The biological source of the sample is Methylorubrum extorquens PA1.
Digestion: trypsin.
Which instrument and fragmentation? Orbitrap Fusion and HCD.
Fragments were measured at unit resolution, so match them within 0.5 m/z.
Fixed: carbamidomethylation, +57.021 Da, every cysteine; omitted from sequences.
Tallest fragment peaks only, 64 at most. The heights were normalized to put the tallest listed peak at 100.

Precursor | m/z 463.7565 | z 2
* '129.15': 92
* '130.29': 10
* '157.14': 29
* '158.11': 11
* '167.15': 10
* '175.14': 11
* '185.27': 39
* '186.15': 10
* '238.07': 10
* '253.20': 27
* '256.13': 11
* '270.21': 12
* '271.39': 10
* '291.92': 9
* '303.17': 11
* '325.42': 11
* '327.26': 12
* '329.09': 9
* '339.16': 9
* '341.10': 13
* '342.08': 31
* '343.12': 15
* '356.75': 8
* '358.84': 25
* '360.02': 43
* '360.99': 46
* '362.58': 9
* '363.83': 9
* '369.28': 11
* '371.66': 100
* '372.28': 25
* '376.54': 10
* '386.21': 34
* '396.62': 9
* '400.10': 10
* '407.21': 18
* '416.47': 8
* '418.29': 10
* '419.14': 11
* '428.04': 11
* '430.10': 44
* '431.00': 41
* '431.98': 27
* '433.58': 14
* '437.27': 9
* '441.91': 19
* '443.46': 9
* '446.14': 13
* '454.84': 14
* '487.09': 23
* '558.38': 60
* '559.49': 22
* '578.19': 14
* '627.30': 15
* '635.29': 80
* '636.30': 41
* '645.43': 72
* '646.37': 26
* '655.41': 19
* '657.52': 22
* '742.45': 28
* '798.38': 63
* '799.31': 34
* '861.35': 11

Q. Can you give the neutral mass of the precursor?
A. Multiplying (m/z − 1.00728) by 2 gives a neutral mass of 925.498 Da.

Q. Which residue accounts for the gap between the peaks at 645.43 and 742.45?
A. For a gap of 97.02, the match is proline (P), with residue mass 97.05.

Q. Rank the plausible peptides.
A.
1. LAPSATPNR	firm, 99%

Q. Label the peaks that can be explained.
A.
* 175.14 = y1 +R
* 386.21 = y3 +PN
* 558.38 = y5 +AT
* 645.43 = y6 +S
* 742.45 = y7 +P
* 371.66 = y7^2+
* 185.27 = b2 +LA
* 369.28 = b4 +PS
* 167.15 = b2-H2O
* 157.14 = a2 or y1-H2O
* 454.84 = parent-H2O^2+
* 559.49 = y5 isotope
* 646.37 = y6 isotope

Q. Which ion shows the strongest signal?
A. Peak at m/z 371.66, assigned y7^2+: the last 7 residues (PSATPNR), charge 2+.

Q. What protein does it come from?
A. Protein tyrosine phosphatase (KEC54_24100, A0AAX3WD42), residues 122 to 130 (other genes whose proteins hold it: 2).

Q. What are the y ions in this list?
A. y1, y3, y5, y6 and y7.